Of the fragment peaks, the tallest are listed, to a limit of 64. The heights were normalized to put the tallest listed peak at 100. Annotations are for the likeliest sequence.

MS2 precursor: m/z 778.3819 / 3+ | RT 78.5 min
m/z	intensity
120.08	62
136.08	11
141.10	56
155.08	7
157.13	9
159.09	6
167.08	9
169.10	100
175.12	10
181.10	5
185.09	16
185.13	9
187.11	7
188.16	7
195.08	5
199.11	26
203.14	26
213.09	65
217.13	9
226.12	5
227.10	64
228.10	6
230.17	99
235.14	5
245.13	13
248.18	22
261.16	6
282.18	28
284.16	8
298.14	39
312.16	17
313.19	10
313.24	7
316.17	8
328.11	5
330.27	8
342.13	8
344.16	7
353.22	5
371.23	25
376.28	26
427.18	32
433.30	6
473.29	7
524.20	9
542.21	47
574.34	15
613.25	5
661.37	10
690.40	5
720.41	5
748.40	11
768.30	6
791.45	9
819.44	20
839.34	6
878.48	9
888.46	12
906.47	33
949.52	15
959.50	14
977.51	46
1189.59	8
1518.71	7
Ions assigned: Imm-F at 120.08; y2-H2O at 185.13; y2 at 203.14; tag ion at 230.17; internal-PAL at 282.18; internal-PEA at 298.14; internal-PDV at 312.16; internal-AFP at 316.17; internal-DDP at 328.11; internal-DPE at 342.13; y4 at 371.23; internal-PDVD at 427.18; internal-PDVDD at 542.21; b3 at 574.34; b4 at 661.37; a5 at 720.41; b5 at 748.40; a6 at 791.45; b6 at 819.44; a7 at 878.48; b7-H2O at 888.46; b7 at 906.47; a8 at 949.52; b8-H2O at 959.50; b8 at 977.51; b10 at 1189.59; b13 at 1518.71
Rank 1: TDK[+229.1629]SSASAPDVDDPEAFPALA
Reliability: 99%
Not ruled out: nothing close
PTMs: a TMT 6/10/11-plex tag on K3 | Formula: C98[13C]4H158N23[15N]O38 | Monoisotopic mass: 2332.1273 Da | Precursor mass error: -1.5 ppm | Intensity explained: 51% | Bond coverage: 10 of 20 | Taxon: Mus musculus | Residues whose order the peaks leave open: T1-K3, P9-D10, V11-D13, P14-F17, P18-A19, L20-A21

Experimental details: Species: Mus musculus. Proteins were subjected to digestion with trypsin. What were the spectra measured on? Q Exactive HF.